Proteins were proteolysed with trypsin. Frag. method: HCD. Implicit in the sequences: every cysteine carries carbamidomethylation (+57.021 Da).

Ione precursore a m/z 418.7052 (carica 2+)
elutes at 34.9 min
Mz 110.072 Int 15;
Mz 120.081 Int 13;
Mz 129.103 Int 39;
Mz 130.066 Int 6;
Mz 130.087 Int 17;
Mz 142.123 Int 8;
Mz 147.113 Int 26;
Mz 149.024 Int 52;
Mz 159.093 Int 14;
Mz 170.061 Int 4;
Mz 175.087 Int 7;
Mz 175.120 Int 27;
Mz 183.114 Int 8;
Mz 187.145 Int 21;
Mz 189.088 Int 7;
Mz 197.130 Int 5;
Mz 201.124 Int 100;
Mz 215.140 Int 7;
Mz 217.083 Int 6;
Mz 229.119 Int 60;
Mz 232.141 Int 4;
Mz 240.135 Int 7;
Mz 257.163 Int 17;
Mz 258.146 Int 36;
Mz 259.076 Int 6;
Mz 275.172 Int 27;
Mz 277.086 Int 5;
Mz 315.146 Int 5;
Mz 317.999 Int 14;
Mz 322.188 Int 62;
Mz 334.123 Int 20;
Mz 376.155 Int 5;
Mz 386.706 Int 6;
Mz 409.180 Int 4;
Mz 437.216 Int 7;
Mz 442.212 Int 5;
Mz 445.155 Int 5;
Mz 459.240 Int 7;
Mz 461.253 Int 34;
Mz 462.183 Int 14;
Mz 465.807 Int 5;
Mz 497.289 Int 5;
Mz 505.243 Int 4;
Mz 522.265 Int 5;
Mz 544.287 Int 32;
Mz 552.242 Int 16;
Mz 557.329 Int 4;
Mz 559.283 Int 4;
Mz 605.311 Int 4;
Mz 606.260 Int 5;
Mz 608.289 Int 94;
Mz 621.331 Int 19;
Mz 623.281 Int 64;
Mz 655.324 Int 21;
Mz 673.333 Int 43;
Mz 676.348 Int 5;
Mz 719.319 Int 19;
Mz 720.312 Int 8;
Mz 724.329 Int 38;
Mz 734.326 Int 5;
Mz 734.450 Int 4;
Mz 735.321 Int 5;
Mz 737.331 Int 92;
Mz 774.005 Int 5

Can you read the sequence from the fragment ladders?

Precursor: m/z 418.7052; charge: 2+; neutral mass: 835.396 Da.

In the y series, reading runs from the C-terminus and begins at water plus a proton (19.018):
y1 147.113: +128.095 = K
y2 275.172: +128.059 = Q
y3 461.253: +186.081 = W
y4 608.289: +147.036 = M(+15.99)
y5 737.331: +129.042 = E
Last y ion to whole peptide (MH+): 99.07 = V

From a start of one proton (1.007), the b ions read from the N-terminal end:
b2 229.119: +228.112 = a gap (could be D + L/I, or E + V, or M + P, in either order)
b3 376.155: +147.036 = M(+15.99)
Delta mass, final b ion to full peptide (MH+ minus water): 442.24 = a stretch that the mass alone does not identify

The matched peptide is VEM[Oxidation]WQK, calculated mass 835.390 Da.

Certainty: 0.99
Annotation: {"129.103": "y1-H2O", "130.087": "y1-NH3", "147.113": "y1", "159.093": "imm(W)", "201.124": "a2", "229.119": "b2", "257.163": "y2-H2O", "258.146": "y2-NH3", "259.076": "int(EM[Oxidation]-H2O)", "275.172": "y2", "277.086": "int(EM[Oxidation])", "315.146": "int(WQ)", "334.123": "int(M[Oxidation]W)", "376.155": "b3", "386.706": "precursor-CH4SO^2", "461.253": "y3", "462.183": "int(M[Oxidation]WQ)", "544.287": "y4-CH4SO", "608.289": "y4", "673.333": "y5-CH4SO", "719.319": "y5-H2O", "737.331": "y5"}